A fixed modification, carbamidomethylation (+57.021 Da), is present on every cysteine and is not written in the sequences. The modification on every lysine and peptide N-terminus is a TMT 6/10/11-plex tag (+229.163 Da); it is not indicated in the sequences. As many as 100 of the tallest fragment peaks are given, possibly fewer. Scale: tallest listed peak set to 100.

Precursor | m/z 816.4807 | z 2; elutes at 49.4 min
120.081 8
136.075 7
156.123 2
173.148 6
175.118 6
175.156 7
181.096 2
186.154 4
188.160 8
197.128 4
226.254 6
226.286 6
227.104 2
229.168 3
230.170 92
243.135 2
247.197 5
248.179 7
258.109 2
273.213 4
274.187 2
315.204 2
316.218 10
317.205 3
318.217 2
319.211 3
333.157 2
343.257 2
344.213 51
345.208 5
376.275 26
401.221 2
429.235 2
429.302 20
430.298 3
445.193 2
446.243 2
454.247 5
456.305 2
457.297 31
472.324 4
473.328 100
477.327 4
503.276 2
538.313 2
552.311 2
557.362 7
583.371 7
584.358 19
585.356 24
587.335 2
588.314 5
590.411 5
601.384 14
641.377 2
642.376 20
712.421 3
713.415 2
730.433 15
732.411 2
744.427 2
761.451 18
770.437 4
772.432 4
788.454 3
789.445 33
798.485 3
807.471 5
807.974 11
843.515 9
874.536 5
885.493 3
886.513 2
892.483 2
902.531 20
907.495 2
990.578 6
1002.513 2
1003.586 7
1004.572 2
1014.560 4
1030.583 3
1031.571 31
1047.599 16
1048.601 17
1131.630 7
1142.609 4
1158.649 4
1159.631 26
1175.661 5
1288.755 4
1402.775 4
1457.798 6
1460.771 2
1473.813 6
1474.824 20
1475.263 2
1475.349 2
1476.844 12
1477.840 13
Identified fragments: Imm-F (120.081); cleaved tag (230.170); int. LE (243.135); int. EQ (258.109); a1 (316.218); int. QGF (333.157); b1 (344.213); y1 (376.275); a2 (429.302); y2-NH3 (456.305); b2 (457.297); y2 (473.328); a3 (557.362); y3-NH3 (584.358); b3 (585.356); y3 (601.384); b4 (642.376); y4-H2O (712.421); y4 (730.433); a5 (761.451); b5 (789.445); precursor-H2O^2 (807.471); precursor-NH3^2 (807.974); y5 (843.515); a6 (874.536); b6 (902.531); y6 (990.578); y7-NH3 (1030.583); b7 (1031.571); y7 (1047.599); y7 M+1 (1048.601); a8 (1131.630); b8-NH3 (1142.609); b8 (1159.631); y8 (1175.661); y9 (1288.755)
Best hit: NLQGFLEQPK [99%]
Modifications: only the fixed ones
Precursor error: +1.2 ppm
Source protein: E3 ubiquitin-protein ligase UBR4 (UBR4, Q5T4S7)
Location: 5013-5022

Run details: The specimen is from Homo sapiens. Sample conditions: strain: SaOS-2; material: osteosarcoma cells; tmt mix: MST4 overexpression and empty vector control, three replicates each. Enzyme used for proteolysis: trypsin. The mass spectrometer used was Orbitrap Fusion, with HCD as the fragmentation method.